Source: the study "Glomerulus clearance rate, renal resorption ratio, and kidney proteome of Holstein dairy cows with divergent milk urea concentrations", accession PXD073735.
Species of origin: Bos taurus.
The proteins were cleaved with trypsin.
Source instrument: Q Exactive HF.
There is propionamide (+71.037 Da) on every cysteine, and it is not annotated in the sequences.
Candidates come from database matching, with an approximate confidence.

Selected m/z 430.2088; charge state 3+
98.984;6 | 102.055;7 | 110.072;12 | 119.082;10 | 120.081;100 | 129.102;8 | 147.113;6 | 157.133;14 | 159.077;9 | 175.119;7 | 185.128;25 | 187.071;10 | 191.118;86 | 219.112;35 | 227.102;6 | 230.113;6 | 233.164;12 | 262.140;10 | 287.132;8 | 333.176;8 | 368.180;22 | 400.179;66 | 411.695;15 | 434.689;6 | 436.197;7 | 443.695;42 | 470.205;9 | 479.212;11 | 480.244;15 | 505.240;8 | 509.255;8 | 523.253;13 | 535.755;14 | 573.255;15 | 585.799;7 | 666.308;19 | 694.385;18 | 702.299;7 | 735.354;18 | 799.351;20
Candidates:
1. AFLASPEHM(+15.99)NR 99%
Mods: oxidation on M9
Monoisotopic mass: 1287.6030 Da
Share of listed intensity explained: 79%
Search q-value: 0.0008
From protein: Glutathione S-transferase P (GSTP1, P28801)
Measured neutral mass: 1287.605 Da
Annotation: imm E (102.055), imm H (110.072), imm F (120.081), int LA-CO (157.133), int AS (159.077), y1 (175.119), int LA (185.128), a2 (191.118), b2 (219.112), int PE (227.102), y4^2 (287.132), y6-CH4SO^2 (368.180), y6^2 (400.179), y7-CH4SO^2 (411.695), y7-H2O^2 (434.689), y3 (436.197), y7^2 (443.695), y8-H2O^2 (470.205), y8^2 (479.212), y4-CH4SO (509.255), y9^2 (535.755), y4 (573.255), y5 (702.299), y6-CH4SO (735.354), y6 (799.351)